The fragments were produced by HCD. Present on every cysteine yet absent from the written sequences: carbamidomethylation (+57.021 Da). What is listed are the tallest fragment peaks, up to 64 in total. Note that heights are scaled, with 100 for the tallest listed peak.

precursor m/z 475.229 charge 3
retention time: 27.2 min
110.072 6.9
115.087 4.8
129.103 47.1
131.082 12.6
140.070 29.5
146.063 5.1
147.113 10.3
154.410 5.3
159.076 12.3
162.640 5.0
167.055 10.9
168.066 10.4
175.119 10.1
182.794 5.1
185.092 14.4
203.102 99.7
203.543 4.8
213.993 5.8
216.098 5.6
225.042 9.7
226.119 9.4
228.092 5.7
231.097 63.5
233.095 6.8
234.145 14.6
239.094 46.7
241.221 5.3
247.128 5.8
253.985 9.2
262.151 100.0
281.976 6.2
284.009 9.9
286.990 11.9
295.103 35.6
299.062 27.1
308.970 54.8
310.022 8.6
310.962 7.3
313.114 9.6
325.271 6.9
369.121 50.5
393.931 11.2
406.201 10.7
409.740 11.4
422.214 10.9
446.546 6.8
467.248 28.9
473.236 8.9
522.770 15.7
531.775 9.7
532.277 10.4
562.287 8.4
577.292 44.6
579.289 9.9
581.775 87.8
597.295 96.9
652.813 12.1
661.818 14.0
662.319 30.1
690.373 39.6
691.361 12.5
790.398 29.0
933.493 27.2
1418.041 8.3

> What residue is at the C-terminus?
Lysine, i.e. K.

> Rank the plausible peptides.
- TEMEDKLSQQSK, probability 99%

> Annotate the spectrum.
a2 = 203.102 | y10(2+) = 597.295 | b2 = 231.097 | y1-18 = 129.103 | y5 = 577.292 | y6 = 690.373 | y8(2+) = 467.248 | y8 = 933.493 | y9-18(2+) = 522.770 | y2 = 234.145 | y11(2+) = 661.818 | y11-18(2+) = 652.813 | y7(2+) = 409.740 | y9(2+) M+1 = 532.277 | y1 = 147.113 | y9(2+) = 531.775 | y4-17 = 473.236

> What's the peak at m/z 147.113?
m/z 147.113 = y1; the last residue (K), charge 1+.